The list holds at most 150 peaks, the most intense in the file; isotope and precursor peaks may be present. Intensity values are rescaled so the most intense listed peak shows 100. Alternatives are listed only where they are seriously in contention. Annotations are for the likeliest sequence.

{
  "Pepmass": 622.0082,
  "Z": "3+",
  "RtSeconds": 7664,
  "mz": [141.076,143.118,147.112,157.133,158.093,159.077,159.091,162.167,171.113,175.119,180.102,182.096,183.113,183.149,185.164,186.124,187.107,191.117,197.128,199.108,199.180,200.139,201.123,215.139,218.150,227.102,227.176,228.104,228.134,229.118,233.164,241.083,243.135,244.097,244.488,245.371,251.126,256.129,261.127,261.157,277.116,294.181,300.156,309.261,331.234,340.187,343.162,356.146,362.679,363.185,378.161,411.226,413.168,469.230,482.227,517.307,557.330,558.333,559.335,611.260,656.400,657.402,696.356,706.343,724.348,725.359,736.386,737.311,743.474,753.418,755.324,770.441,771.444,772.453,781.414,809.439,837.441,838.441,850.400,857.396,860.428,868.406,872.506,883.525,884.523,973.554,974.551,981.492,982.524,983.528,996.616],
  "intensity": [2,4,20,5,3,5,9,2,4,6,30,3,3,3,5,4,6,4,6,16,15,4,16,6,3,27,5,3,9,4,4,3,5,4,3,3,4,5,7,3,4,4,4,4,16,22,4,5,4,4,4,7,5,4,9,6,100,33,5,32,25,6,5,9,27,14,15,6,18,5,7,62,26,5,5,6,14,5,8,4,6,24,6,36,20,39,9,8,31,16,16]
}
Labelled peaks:
ion	m/z
y1 +K	147.112
y2 +A	218.150
y3 +L	331.234
y5 +PE	557.330
y6 +V	656.400
y7 +N	770.441
y8 +I	883.525
y9 +L	996.616
b4	343.162
b8	755.324
b9 +I	868.406
b10 +L	981.492
y2-18	200.139
y2-17	201.123
y7-17	753.418
b8-18	737.311
b9-18	850.400
int(TG)	159.077
int(PT-28)	171.113
int(VP)	197.128
int(PT)	199.108
int(IL-28)	199.180
int(EI-28)	215.139
int(PE)	227.102
int(IL)	227.176
int(IN)	228.134
int(EI)	243.135
int(PTG)	256.129
int(PEL)	340.187
int(PEE)	356.146
int(PELA)	411.226
int(GPEE)	413.168
int(PEEI)	469.230
int(PTGPE)	482.227
int(PE) isotope	228.104
y5 isotope	558.333
y5 2nd isotope	559.335
y6 isotope	657.402
y7 isotope	771.444
y7 2nd isotope	772.453
y8 isotope	884.523
Peptide call: GSPTGPEEILINVPELAK (confidence 99%)
Chemical formula: C83H138N20O28
Calculated mass: 1862.9989 Da
Precursor mass error: +2.1 ppm
Share of listed intensity explained: 60%
Bonds covered: 10 of 17
Protein: Oligopeptidase B (B9G79_03490, A0A1Z3N5E9)
Organism: Bdellovibrio bacteriovorus
Observed mass: 1863.003 Da
Residues whose order the peaks leave open: G1-T4, G5-E8, P14-E15

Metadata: Experimental condition: organism: Bdellovibrio bacteriovorus; material: cells; extract: whole cell extract; method: Q Exactive, HCD, 120 min gradient. Protease used: trypsin. The data were collected using HCD fragmentation.